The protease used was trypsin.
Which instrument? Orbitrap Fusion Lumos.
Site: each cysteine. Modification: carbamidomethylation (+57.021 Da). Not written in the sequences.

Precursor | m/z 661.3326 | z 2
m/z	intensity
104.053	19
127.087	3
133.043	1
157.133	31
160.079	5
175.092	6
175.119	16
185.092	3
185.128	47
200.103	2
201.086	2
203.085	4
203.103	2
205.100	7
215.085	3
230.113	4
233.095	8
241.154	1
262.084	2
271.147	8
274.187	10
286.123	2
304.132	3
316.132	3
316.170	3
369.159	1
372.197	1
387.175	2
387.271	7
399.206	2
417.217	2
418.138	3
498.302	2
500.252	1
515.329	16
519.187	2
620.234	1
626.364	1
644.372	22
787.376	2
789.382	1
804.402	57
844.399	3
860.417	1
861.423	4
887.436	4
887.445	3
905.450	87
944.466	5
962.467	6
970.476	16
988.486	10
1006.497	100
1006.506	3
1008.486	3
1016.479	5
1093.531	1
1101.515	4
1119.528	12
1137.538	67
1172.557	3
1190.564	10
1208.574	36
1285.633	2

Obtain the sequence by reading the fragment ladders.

The precursor, m/z 661.3326 with charge state 2+, has neutral mass 1320.651 Da.

y series (read from the C-terminus; start 19.018, water plus a proton):
y1 175.119: +156.101 = R
y2 274.187: +99.068 = V
y3 387.271: +113.084 = L/I
y4 515.329: +128.058 = Q
y5 644.372: +129.043 = E
y6 804.402: +160.030 = C(+57.02)
y7 905.450: +101.048 = T
y8 1006.497: +101.047 = T
y9 1137.538: +131.041 = M
y10 1208.574: +71.036 = A
Beyond the last y ion, up to the whole peptide (MH+): 113.08 = L/I

In the b series, reading runs from the N-terminus and begins at a proton (1.007):
b2 185.128: +184.121 = a gap that may be A + L/I (this step gives no order)
b3 316.170: +131.042 = M
b4 417.217: +101.047 = T

The peptide matched here is IAMTTCEQIVR; its mass is calculated as 1320.653 Da. These steps cannot tell L from I.

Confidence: 0.99
Matched peaks: M immonium at 104.053, C(cam) immonium at 133.043, a2 at 157.133, internal-AM-CO at 175.092, y1 at 175.119, internal-TT-H2O at 185.092, b2 at 185.128, internal-AM at 203.085, internal-TT at 203.103, internal-MT-CO at 205.100, internal-MT-H2O at 215.085, internal-MT at 233.095, internal-TC at 262.084, y2 at 274.187, internal-AMT-H2O at 286.123, internal-AMT at 304.132, b3 at 316.170, y3 at 387.271, b4-H2O at 399.206, b4 at 417.217, internal-CEQ at 418.138, y4-NH3 at 498.302, b5-H2O at 500.252, y4 at 515.329, internal-TCEQ at 519.187, y5-H2O at 626.364, y5 at 644.372, y6-NH3 at 787.376, y6 at 804.402, y7-H2O at 887.436, y7 at 905.450, y8-H2O at 988.486, y8 at 1006.497, y9-H2O at 1119.528, y9 at 1137.538, y10-H2O at 1190.564, y10 at 1208.574